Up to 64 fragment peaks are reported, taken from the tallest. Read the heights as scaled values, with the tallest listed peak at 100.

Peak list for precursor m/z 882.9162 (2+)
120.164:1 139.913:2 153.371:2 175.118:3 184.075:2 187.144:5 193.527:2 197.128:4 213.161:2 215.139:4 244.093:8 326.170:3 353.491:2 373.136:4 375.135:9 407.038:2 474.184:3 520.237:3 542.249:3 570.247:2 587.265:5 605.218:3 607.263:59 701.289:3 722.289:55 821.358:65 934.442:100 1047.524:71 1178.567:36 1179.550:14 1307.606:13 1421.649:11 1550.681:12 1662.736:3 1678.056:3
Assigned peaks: 175.118 -> y1 +R, 607.263 -> y5, 722.289 -> y6 +D, 821.358 -> y7 +V, 934.442 -> y8 +L, 1047.524 -> y9 +L, 1178.567 -> y10 +M, 1307.606 -> y11 +E, 1421.649 -> y12 +N, 1550.681 -> y13 +E, 215.139 -> b2 +LT, 587.265 -> b5 +ENE, 197.128 -> b2-H2O, 326.170 -> b3-H2O, 570.247 -> b5-NH3, 701.289 -> b6-NH3, 187.144 -> a2, 213.161 -> internal-LV, 244.093 -> internal-EN, 373.136 -> internal-ENE, 375.135 -> internal-NEM, 474.184 -> internal-TENE
Candidate: LTENEMLLVDSGC[Carbamidomethyl]QR - near certain
Elemental formula: C71H121N21O27S2
Matched intensity: 92%
Cleavages seen: 10 of 14
Protein match: Xaa-Pro aminopeptidase 3 (LOC113494580, A0A7E5VKQ5)
Position in protein: 319-333
Stretches of unproven order: L1-T2, S11-Q14

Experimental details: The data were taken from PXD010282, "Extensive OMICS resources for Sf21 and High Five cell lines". Species in the dataset: Spodoptera frugiperda and Trichoplusia ni. Experimental condition: strain: High Five; material: cells; extract: tryptic peptides, high pH reversed-phase prefractionated; method: MaxQuant Andromeda peak list, HCD FTMS. The digestion used trypsin. Note that fragments of known charge are reported as if singly charged.